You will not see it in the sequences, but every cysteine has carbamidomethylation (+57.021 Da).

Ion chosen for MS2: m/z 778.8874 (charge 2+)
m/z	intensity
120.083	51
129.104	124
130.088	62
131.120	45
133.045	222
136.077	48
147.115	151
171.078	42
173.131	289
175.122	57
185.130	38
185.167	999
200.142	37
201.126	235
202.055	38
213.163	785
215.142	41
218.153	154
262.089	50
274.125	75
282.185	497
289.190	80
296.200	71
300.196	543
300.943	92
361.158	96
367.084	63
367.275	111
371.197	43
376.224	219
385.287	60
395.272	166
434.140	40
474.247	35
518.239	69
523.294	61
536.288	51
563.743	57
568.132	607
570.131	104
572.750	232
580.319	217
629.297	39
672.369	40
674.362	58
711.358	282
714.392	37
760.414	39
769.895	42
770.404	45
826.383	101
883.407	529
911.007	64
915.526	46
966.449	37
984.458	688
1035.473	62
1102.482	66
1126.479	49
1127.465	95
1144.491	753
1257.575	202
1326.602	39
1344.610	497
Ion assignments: 120.083 immonium F | 129.104 y1-H2O | 130.088 y1-NH3 | 133.045 immonium C(cam) | 147.115 y1 | 185.167 a2 | 200.142 y2-H2O | 201.126 y2-NH3 | 213.163 b2 | 218.153 y2 | 262.089 int. CT | 274.125 int. LC | 282.185 b3-H2O | 289.190 y3 | 300.196 b3 | 361.158 int. SLC | 376.224 y4 | 395.272 b4-H2O | 434.140 int. CTGD | 474.247 int. LSLC | 523.294 y5 | 563.743 y11-H2O(2+) | 572.750 y11(2+) | 580.319 y6 | 629.297 y12(2+) | 674.362 b6 | 711.358 y7 | 826.383 y8 | 883.407 y9 | 966.449 y10-H2O | 984.458 y10 | 1126.479 y11-H2O | 1127.465 y11-NH3 | 1144.491 y11 | 1257.575 y12 | 1326.602 y13-H2O | 1344.610 y13
Top candidate: VLSLCTGDMGFSAAK 99%
Modifications: only the fixed ones; Matched intensity: 79%; Backbone bonds with an ion: 13 of 14; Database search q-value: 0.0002; Neutral mass: 1555.760 Da; Stretches of unproven order: V1-L2

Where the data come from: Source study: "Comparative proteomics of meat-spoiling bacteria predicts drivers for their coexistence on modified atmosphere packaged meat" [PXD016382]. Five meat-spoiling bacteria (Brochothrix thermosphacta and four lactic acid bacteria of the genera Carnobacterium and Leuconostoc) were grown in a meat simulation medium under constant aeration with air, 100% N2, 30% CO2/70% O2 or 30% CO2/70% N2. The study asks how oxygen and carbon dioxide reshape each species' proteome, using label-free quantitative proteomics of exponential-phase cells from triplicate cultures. Conditions of this sample: material: bacterial cells; medium: meat simulation medium; time: exponential growth phase. Digestion of the proteins employed trypsin. Fragmentation was carried out by HCD, with Q Exactive HF-X as the instrument.